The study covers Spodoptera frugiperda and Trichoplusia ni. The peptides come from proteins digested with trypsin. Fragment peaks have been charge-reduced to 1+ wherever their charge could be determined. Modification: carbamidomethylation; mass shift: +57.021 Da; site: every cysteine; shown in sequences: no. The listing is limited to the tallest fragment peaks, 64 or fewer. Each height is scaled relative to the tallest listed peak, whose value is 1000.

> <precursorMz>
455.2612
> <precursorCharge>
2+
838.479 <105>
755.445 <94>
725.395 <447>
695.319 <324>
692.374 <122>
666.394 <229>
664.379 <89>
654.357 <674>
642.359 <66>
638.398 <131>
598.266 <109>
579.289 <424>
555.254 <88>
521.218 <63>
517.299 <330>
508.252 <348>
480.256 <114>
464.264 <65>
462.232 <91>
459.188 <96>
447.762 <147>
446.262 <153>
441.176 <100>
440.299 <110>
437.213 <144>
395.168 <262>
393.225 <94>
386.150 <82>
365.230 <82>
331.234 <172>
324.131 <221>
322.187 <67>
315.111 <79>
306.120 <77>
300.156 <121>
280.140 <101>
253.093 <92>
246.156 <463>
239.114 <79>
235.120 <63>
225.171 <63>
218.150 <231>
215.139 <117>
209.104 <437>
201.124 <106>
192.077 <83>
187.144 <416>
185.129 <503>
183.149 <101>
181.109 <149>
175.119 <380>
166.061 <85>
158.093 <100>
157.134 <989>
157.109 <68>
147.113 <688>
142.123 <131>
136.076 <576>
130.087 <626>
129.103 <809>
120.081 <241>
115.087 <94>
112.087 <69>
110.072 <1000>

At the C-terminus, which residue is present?
Lysine, written K.

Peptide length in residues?
Residue count: 9.

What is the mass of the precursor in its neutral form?
It comes to 908.508 Da, via (m/z − 1.00728) × 2.

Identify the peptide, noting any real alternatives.
ALAHADLAK
Assignment confidence: confident
Other candidates: nothing close

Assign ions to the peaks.
110.07 -> immonium H; 129.10 -> y1-H2O; 130.09 -> y1-NH3; 147.11 -> y1; 157.13 -> a2; 181.11 -> int AH-CO; 185.13 -> b2; 201.12 -> y2-NH3; 209.10 -> int AH; 218.15 -> y2; 280.14 -> int AHA; 300.16 -> int ADL; 322.19 -> int LAH; 324.13 -> int HAD; 331.23 -> y3; 365.23 -> a4; 393.23 -> b4; 395.17 -> int AHAD; 437.21 -> int HADL; 446.26 -> y4; 464.26 -> b5; 517.30 -> y5; 579.29 -> b6; 654.36 -> y6; 664.38 -> a7; 692.37 -> b7; 725.40 -> y7; 838.48 -> y8